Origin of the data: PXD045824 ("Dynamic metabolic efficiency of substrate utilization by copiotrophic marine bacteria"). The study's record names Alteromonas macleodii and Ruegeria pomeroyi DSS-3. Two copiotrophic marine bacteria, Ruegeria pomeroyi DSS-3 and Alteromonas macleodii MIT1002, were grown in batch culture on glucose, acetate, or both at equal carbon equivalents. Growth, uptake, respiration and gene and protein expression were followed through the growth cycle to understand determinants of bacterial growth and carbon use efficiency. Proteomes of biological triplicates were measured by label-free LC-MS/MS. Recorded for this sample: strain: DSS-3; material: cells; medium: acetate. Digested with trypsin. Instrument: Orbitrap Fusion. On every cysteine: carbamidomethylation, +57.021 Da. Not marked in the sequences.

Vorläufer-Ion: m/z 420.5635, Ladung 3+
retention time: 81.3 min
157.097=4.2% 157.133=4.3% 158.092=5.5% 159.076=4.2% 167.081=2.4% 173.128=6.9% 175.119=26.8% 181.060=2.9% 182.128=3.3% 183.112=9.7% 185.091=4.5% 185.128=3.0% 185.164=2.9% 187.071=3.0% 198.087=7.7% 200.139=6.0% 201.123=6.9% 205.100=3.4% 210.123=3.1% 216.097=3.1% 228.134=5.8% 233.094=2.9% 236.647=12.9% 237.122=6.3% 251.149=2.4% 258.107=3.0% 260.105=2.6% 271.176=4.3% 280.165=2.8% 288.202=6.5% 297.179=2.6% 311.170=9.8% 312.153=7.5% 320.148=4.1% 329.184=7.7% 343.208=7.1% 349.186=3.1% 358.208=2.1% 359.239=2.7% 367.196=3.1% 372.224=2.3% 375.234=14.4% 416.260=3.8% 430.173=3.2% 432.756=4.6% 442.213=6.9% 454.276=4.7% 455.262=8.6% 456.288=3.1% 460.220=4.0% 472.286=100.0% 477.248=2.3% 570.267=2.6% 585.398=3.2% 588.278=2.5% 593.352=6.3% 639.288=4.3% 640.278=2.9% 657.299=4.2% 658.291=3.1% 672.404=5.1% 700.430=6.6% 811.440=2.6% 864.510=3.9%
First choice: QVTMQSLPSIR [confident]
Chemical formula: C53H94N16O17S
Calculated mass: 1258.6704 Da
Error: -1.3 ppm
Intensity explained: 74%
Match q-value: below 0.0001
Protein match: Tellurite resistance protein (SPO2986, Q5LP64)
Taxon: Ruegeria pomeroyi
Order taken from the database: Q1-V2, S6-L7
Ions assigned:
157.097=4.2% [PS-CO internal] 157.133=4.3% [?] 158.092=5.5% [y1-NH3] 159.076=4.2% [?] 167.081=2.4% [PS-H2O internal] 173.128=6.9% [VT-CO internal] 175.119=26.8% [y1] 181.060=2.9% [?] 182.128=3.3% [?] 183.112=9.7% [VT-H2O internal] 185.091=4.5% [PS internal] 185.128=3.0% [?] 185.164=2.9% [?] 187.071=3.0% [?] 198.087=7.7% [QS-H2O internal] 200.139=6.0% [a2] 201.123=6.9% [VT internal] 205.100=3.4% [TM-CO internal] 210.123=3.1% [b2-H2O] 216.097=3.1% [QS internal] 228.134=5.8% [b2] 233.094=2.9% [TM internal] 236.647=12.9% [y4 2+] 237.122=6.3% [?] 251.149=2.4% [?] 258.107=3.0% [?] 260.105=2.6% [MQ internal] 271.176=4.3% [y2-NH3] 280.165=2.8% [?] 288.202=6.5% [y2] 297.179=2.6% [?] 311.170=9.8% [b3-H2O] 312.153=7.5% [b3-NH3] 320.148=4.1% [?] 329.184=7.7% [b3] 343.208=7.1% [?] 349.186=3.1% [?] 358.208=2.1% [y3-NH3] 359.239=2.7% [?] 367.196=3.1% [?] 372.224=2.3% [?] 375.234=14.4% [y3] 416.260=3.8% [?] 430.173=3.2% [?] 432.756=4.6% [?] 442.213=6.9% [b4-H2O] 454.276=4.7% [y4-H2O] 455.262=8.6% [y4-NH3] 456.288=3.1% [?] 460.220=4.0% [b4] 472.286=100.0% [y4] 477.248=2.3% [?] 570.267=2.6% [b5-H2O] 585.398=3.2% [?] 588.278=2.5% [b5] 593.352=6.3% [?] 639.288=4.3% [?] 640.278=2.9% [?] 657.299=4.2% [b6-H2O] 658.291=3.1% [b6-NH3] 672.404=5.1% [y6] 700.430=6.6% [?] 811.440=2.6% [?] 864.510=3.9% [?]